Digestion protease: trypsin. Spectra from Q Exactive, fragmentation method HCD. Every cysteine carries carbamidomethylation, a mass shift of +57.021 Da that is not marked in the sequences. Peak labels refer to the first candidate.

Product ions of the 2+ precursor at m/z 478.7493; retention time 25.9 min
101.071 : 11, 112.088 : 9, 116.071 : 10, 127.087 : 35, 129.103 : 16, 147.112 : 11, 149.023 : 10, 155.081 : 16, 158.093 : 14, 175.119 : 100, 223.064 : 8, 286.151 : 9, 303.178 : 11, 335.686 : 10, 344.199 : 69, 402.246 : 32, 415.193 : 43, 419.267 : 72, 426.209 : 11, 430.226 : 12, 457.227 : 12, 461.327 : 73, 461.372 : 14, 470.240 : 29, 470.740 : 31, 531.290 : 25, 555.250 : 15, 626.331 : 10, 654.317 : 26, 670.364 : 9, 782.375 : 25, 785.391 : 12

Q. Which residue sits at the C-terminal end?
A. R = arginine.

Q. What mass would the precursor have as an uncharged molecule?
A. Subtract 1.00728 from the m/z and multiply the result by 2: 955.484 Da.

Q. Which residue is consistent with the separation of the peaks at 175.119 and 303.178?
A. Gap of 128.059 observed, consistent with residue mass 128.059 for glutamine (Q).

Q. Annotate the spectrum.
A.
imm(Q): 101.071
imm(R-NH3): 112.088
a2: 127.087
b2: 155.081
y1-NH3: 158.093
y1: 175.119
y2-NH3: 286.151
y2: 303.178
y5-NH3++: 335.686
y5++: 344.199
y3: 402.246
b4: 426.209
y7++: 430.226
precursor-NH3++: 470.240
precursor-NH3++ isotope: 470.740
y4: 531.290
b5: 555.250
b6: 654.317
y5-NH3: 670.364
b7: 782.375
y6-NH3: 785.391

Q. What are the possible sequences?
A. (+26.02)-AGDREVQR
Probability correct: 85%
Lower-ranked matches: nothing close